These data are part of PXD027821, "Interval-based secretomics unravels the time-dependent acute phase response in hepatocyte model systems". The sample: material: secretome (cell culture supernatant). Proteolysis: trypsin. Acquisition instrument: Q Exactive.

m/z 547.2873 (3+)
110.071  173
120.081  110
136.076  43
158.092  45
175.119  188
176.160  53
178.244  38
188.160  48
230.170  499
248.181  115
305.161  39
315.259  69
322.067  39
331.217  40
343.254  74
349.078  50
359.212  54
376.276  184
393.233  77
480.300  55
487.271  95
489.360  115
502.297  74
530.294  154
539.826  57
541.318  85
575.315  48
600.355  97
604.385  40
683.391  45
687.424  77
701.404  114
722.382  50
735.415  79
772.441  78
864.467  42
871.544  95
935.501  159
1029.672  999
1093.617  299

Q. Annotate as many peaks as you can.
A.
110.071	imm H
120.081	imm F
136.076	imm Y
158.092	y1-NH3
175.119	y1
230.170	tag ion
393.233	b1
502.297	a2
530.294	b2
575.315	y5
722.382	y6

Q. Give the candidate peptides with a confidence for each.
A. [TMT6plex]-YHLM[Oxidation]QFAEVTR (confident)

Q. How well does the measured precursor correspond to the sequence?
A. Since the calculated m/z is 547.2870, the error works out to +0.6 ppm.